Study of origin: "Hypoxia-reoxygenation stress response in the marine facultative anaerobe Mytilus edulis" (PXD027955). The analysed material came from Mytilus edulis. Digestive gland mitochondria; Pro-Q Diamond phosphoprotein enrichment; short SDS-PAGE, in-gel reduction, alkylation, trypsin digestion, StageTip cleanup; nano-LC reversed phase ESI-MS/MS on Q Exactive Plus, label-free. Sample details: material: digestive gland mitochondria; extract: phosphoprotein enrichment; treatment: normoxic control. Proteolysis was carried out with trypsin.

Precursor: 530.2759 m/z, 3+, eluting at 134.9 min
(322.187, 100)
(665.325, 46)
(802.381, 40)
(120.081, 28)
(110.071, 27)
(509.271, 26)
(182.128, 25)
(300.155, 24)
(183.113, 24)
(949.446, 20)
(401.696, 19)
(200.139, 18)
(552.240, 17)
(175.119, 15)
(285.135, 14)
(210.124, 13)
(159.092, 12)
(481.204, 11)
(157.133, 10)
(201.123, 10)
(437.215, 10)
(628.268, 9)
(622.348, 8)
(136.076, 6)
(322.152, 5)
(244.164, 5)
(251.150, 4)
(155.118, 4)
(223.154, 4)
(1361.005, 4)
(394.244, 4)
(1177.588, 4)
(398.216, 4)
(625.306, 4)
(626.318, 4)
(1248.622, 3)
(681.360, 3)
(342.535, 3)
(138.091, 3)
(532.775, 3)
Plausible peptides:
* QVLADIFHLDDFR (0.99)
Share of listed intensity explained: 77%
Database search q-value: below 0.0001
Measured neutral mass: 1587.806 Da
Peak identities:
175.119: y1
322.187: y2
437.215: y3
552.240: y4
665.325: y5
802.381: y6
401.696: y6 2+
949.446: y7
210.124: b2-H2O
394.244: b4-H2O
509.271: b5-H2O
622.348: b6-H2O
625.306: b11-H2O 2+
200.139: a2
223.154: int HL-CO
251.150: int HL
285.135: int FH
300.155: int LAD
398.216: int IFH
481.204: int HLDD
110.071: imm H
120.081: imm F